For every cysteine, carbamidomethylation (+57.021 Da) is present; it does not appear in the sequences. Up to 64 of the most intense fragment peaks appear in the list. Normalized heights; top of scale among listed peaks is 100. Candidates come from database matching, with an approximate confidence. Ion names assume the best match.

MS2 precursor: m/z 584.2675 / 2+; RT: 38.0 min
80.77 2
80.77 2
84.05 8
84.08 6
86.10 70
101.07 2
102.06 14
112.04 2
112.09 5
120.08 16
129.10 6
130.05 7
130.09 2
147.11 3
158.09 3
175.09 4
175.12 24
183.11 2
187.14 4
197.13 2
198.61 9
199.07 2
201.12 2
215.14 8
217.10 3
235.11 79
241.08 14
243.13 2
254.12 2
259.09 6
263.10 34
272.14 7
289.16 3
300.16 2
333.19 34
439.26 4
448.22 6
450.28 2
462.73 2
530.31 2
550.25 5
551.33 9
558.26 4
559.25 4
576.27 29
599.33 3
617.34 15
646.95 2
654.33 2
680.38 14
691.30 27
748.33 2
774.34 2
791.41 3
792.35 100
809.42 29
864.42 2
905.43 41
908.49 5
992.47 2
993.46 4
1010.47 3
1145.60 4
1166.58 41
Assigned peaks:
175.12 y1+
333.19 y3+
448.22 y4+
576.27 y5+
691.30 y6+
792.35 y7+
905.43 y8+
263.10 b2+
158.09 y1-NH3+
558.26 y5-H2O+
774.34 y7-H2O+
235.11 a2+
187.14 IT-CO internal
197.13 IT-H2O internal
215.14 IT internal
84.05 imm Q-NH3
86.10 imm L/I
101.07 imm Q
112.09 imm R-NH3
120.08 imm F
Peptide matches: {"DFITDQDGTR": 0.99}
Elemental formula: C48H74N14O20 | Matched intensity: 66% | Bonds covered: 7 of 9 | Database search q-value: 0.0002 | Protein match: long-chain-fatty-acid--CoA ligase (A0A3Q0KJU6) | Protein's organism: Schistosoma mansoni | Stretches of unproven order: D1-F2, G8-T9

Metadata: organism=Schistosoma mansoni. Enzyme used for proteolysis: trypsin.